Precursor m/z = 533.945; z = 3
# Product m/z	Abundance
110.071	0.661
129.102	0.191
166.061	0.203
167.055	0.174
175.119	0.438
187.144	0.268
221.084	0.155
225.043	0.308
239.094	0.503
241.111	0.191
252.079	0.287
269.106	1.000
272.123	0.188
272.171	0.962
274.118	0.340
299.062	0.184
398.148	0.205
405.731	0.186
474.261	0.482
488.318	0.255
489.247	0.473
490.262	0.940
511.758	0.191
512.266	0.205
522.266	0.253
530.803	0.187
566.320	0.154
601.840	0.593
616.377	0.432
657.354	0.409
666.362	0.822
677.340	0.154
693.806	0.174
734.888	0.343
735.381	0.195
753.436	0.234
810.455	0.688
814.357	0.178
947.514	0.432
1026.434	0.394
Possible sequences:
1) MHEAAIHGHQLSLR, probability 99%
Modified residues: none; Theoretical neutral mass: 1598.8100 Da; Matched intensity: 60%; Backbone bonds with an ion: 11 of 13; Source protein: Ankyrin repeat and SOCS box protein 9 (ASB9, Q96DX5); Residues whose order the peaks leave open: L11-L13
Peak labels: 110.071 is Imm-H | 175.119 is y1 | 241.111 is a2 | 269.106 is b2 | 272.123 is int EAA | 398.148 is b3 | 405.731 is y7++ | 474.261 is y8++ | 488.318 is y4 | 490.262 is y13+++ | 530.803 is y9++ | 566.320 is y10++ | 601.840 is y11++ | 616.377 is y5 | 657.354 is y12-H2O++ | 666.362 is y12++ | 734.888 is y13++ | 753.436 is y6 | 810.455 is y7 | 947.514 is y8

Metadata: The analysed material came from Homo sapiens. Fragmentation by HCD.